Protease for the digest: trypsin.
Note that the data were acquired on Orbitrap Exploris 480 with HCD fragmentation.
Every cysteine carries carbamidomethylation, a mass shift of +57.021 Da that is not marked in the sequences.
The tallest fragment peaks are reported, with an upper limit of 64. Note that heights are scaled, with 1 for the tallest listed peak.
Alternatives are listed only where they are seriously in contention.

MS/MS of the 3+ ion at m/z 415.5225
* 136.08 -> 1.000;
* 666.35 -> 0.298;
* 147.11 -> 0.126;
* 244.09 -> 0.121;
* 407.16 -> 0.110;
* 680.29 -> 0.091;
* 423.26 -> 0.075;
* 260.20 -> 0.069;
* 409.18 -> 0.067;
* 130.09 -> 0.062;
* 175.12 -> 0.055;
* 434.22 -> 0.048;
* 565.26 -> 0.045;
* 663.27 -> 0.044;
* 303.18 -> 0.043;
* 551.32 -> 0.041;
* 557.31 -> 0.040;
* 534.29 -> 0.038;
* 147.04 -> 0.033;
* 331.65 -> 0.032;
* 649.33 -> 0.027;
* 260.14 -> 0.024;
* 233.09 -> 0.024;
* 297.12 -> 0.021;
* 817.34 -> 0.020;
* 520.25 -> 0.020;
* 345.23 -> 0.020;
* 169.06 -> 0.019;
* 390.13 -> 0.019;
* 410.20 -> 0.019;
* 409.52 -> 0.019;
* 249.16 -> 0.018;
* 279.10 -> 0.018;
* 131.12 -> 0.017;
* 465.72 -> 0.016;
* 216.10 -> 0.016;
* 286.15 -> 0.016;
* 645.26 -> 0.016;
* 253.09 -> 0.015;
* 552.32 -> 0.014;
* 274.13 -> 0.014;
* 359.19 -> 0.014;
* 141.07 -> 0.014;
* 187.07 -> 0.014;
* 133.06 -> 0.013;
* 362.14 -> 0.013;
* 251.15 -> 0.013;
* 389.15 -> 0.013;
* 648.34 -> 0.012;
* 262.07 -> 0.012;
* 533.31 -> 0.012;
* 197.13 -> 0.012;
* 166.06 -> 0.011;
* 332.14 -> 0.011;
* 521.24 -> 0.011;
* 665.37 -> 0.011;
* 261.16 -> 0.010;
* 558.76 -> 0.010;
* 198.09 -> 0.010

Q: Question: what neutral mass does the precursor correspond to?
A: Neutral mass = 3 × (m/z − 1.00728) = 1243.546 Da.

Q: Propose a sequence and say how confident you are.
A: QGELHDMMQR - 99%

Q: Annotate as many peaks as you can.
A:
175.12	y1 +R
303.18	y2 +Q
434.22	y3 +M
565.26	y4 +M
817.34	y6 +HD
409.18	y6(2+)
465.72	y7(2+) +L
558.76	y9(2+) +GE
286.15	y2-17
521.24	y8-18(2+)
169.06	b2-17
297.12	b3-18
410.20	b4-18
274.13	b5-18(2+)
663.27	b6-17
331.65	b6-18(2+)
332.14	b6-17(2+)
409.52	prec-18(3+)

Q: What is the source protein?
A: Moesin/ezrin/radixin homolog 1 (A0A8R1WN82), residues 389 to 398; number of other genes with the same peptide: 1.

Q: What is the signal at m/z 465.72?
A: m/z: 465.72 | Ion: y7(2+) | Description: the last 7 residues (LHDMMQR), charge 2+

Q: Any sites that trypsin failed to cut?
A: Zero missed sites.